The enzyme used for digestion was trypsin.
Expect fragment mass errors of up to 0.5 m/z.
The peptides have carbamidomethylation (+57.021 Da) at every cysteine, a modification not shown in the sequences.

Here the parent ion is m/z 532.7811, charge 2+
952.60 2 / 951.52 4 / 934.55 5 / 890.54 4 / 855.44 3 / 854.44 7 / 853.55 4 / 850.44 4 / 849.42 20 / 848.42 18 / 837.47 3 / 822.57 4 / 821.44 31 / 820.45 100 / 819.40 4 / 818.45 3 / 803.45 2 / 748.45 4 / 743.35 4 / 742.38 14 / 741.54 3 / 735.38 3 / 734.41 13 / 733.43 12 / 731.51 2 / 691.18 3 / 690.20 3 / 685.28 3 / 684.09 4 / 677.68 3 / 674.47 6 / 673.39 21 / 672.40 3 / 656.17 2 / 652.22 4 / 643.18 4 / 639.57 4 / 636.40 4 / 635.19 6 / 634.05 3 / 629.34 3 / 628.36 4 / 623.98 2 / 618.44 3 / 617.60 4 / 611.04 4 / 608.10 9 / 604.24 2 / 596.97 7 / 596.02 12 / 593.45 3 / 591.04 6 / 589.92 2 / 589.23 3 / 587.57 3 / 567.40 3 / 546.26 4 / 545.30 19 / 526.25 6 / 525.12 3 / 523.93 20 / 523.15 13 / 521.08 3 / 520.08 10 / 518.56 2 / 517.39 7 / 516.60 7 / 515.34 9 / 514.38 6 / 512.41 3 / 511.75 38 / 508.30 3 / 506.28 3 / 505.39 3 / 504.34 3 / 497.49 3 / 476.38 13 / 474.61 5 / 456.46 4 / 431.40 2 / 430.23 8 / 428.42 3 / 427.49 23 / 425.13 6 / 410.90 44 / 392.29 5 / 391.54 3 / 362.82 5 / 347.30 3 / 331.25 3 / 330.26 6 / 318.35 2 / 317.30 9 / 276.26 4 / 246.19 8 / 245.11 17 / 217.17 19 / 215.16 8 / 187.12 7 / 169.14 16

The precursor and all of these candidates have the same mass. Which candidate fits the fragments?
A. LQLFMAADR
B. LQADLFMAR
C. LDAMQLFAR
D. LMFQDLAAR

Answer: D
Matched fragment ions of the b and y series: 3 for A, 7 for B, 10 for C and 17 for D.

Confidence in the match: near certain
Identified fragments:
a2: 217.17
b2: 245.11
y2: 246.19
y3: 317.30
b3: 392.29
y7 2+: 410.90
y4: 430.23
y4 isotope: 431.40
y8 2+: 476.38
prec-H2O 2+: 523.93
y5: 545.30
y5 isotope: 546.26
b5: 635.19
y6: 673.39
y6 isotope: 674.47
b6: 748.45
y7-NH3: 803.45
b7: 819.40
y7: 820.45
y7 isotope: 821.44
b8: 890.54
y8: 951.52
y8 isotope: 952.60